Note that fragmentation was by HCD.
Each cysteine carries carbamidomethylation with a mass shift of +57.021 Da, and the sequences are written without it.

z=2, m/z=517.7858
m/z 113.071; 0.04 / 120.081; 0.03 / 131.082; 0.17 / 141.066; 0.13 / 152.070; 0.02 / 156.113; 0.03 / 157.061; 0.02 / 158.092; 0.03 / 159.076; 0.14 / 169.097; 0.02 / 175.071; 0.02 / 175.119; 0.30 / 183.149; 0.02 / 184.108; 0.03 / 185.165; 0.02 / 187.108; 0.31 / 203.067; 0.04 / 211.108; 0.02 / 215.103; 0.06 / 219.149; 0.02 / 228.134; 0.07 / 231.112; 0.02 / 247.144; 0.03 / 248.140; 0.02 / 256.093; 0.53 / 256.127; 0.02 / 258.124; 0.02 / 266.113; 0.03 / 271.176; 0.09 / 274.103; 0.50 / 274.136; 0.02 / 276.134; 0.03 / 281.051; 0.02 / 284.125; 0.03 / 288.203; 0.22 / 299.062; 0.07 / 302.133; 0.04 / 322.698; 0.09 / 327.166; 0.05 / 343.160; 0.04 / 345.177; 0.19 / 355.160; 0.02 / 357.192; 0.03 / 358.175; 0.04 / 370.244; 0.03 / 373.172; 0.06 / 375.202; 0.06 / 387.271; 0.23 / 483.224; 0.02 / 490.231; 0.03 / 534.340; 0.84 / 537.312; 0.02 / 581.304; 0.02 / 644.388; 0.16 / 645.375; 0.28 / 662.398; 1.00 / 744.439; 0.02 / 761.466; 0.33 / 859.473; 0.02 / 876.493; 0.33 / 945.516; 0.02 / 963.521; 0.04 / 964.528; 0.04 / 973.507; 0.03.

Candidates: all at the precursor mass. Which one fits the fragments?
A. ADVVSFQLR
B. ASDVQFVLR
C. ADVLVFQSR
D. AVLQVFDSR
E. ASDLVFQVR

Candidate B, ASDVQFVLR. Matched b and y ions stand at 3 for A, 11 for B, 2 for C, 2 for D and 6 for E.

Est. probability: 0.99
Annotation: y5 (662.40), y4 (534.34), b3-H2O (256.09), b3 (274.10), y7 (876.49), y6 (761.47), internal DV-CO (187.11), y1 (175.12), y5-NH3 (645.38), y3 (387.27), y2 (288.20), a4 (345.18), a2 (131.08), b2 (159.08), b2-H2O (141.07), y2-NH3 (271.18), internal VQ (228.13), internal DV (215.10), internal VQF (375.20), b4 (373.17), y8 iso1 (964.53), internal DVQ (343.16), y8 (963.52), internal SDV (302.13), internal SD (203.07), internal FV (247.14), y1-NH3 (158.09), imm F (120.08), internal SDV-H2O (284.13), internal DVQF (490.23), internal QF (276.13), y3-NH3 (370.24), y7-NH3 (859.47), internal FV-CO (219.15), internal QF-CO (248.14), y8-H2O (945.52), b4-H2O (355.16), b5-H2O (483.22), internal SD-CO (175.07), y6-NH3 (744.44)